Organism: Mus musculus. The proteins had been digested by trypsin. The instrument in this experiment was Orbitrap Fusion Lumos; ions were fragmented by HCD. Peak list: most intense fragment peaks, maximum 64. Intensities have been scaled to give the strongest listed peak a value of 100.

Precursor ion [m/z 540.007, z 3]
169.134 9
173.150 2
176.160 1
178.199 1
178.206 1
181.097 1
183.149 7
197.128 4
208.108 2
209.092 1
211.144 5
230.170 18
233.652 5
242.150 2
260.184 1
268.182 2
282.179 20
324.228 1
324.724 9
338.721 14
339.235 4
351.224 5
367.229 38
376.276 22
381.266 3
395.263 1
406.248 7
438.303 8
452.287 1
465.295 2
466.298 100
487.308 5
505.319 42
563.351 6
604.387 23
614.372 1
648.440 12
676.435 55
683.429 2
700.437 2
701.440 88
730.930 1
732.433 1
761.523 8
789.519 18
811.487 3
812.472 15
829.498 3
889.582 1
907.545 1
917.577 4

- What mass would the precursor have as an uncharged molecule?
  From (m/z − 1.00728) × 3 we get 1616.999 Da.

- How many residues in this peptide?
  A total of 10 residues.

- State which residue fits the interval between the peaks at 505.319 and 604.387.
  A residue mass of 99.068, that of valine (V), matches the observed gap of 99.068.

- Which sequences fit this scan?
  [+229.1629]-HVPLIQPVEK[+229.1629] (very high)

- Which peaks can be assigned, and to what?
    376.276 y(1)
  505.319 y(2)
  604.387 y(3)
  701.440 y(4)
  351.224 y(4)++
  829.498 y(5)
  367.229 b(1)
  466.298 b(2)
  233.652 b(2)++
  563.351 b(3)
  282.179 b(3)++
  676.435 b(4)
  338.721 b(4)++
  789.519 b(5)
  395.263 b(5)++
  917.577 b(6)
  487.308 y(2)-H2O
  683.429 y(4)-H2O
  811.487 y(5)-H2O
  812.472 y(5)-NH3
  406.248 y(5)-H2O++
  339.235 a(1)
  438.303 a(2)
  648.440 a(4)
  761.523 a(5)
  889.582 a(6)
  169.134 int(VP-CO)
  183.149 int(PL-CO)
  197.128 int(VP)
  211.144 int(PL)
  242.150 int(IQ)
  324.228 int(PLI)
  452.287 int(PLIQ)
  230.170 tag ion

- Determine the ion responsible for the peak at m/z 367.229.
  The annotation at m/z 367.229 is b(1), which stands for the first residue (H), charge 1+.

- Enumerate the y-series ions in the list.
  y1, y2, y3, y4 and y5.